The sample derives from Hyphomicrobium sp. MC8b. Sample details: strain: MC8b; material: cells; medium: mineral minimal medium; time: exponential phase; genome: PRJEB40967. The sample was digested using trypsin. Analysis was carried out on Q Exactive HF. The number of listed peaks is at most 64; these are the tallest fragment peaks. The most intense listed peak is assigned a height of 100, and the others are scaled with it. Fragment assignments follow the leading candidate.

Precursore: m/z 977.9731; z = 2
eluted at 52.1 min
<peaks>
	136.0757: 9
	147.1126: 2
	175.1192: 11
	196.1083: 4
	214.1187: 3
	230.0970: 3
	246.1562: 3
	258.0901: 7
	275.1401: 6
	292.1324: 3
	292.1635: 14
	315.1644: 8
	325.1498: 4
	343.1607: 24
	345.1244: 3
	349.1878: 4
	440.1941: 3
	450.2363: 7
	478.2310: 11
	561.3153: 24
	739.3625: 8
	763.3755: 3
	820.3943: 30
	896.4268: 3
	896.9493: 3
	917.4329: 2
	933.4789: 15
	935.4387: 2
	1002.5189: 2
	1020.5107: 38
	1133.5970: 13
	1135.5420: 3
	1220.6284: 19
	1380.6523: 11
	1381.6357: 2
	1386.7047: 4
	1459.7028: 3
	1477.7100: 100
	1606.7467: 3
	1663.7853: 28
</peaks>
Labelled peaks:
1477.7100 y13
1020.5107 y9
820.3943 y7
1663.7853 y15
561.3153 y4
1220.6284 y11
292.1635 b2
1133.5970 y10
478.2310 b4
175.1192 y1
1380.6523 y12
136.0757 immonium Y
739.3625 y13 2+
315.1644 int. KGE
258.0901 int. PC[Carbamidomethyl]
450.2363 a4
275.1401 b2-NH3
349.1878 b3
345.1244 int. PC[Carbamidomethyl]S
1135.5420 b10
763.3755 y6
1459.7028 y13-H2O
230.0970 int. PC[Carbamidomethyl]-CO
896.4268 y16 2+
1606.7467 y14
917.4329 b8-H2O
935.4387 b8
1002.5189 y9-H2O
Peptide: YKGEPC[Carbamidomethyl]SLTVGSDC[Carbamidomethyl]IIR (confident, 99%)
Mods: carbamidomethylation on C6 and carbamidomethylation on C14; Elemental formula: C82H135N23O28S2; Share of listed intensity explained: 85%; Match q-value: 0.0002; From protein: Acyl-[acyl-carrier-protein]--UDP-N-acetylglucosamine O-acyltransferase (lpxA, A0A1I7NFX6); Order not fixed by the main ion series: T9-V10, S12-D13, C14-I16